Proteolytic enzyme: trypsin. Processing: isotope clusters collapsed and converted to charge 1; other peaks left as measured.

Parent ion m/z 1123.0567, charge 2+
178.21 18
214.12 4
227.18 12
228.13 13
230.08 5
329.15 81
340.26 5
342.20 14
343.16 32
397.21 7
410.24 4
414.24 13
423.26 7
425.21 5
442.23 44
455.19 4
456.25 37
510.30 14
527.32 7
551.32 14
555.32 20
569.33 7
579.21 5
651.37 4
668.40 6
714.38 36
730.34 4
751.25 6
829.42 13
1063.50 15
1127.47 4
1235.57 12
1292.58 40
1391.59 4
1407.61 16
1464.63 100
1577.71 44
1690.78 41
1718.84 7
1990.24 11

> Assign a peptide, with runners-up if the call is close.
VNDLILLGN(+0.98)GGDYADYQYLK
Chance of being right: 0.99
Other contenders: nothing close

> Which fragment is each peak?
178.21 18 ?
214.12 4 b(2)
227.18 12 internal LI
228.13 13 ?
230.08 5 internal ND
329.15 81 b(3)
340.26 5 internal LIL
342.20 14 internal DLI
343.16 32 internal NDL
397.21 7 ?
410.24 4 ?
414.24 13 a(4)
423.26 7 y(3)
425.21 5 b(4)-NH3
442.23 44 b(4)
455.19 4 ?
456.25 37 internal NDLI
510.30 14 ?
527.32 7 a(5)
551.32 14 y(4)
555.32 20 b(5)
569.33 7 ?
579.21 5 ?
651.37 4 b(6)-NH3
668.40 6 b(6)
714.38 36 y(5)
730.34 4 ?
751.25 6 ?
829.42 13 ?
1063.50 15 ?
1127.47 4 ?
1235.57 12 ?
1292.58 40 y(11)
1391.59 4 ?
1407.61 16 y(12)
1464.63 100 y(13)
1577.71 44 y(14)
1690.78 41 ?
1718.84 7 ?
1990.24 11 ?

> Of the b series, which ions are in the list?
b2, b3, b4, b5 and b6.

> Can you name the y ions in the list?
y3, y4, y5, y11, y12, y13 and y14.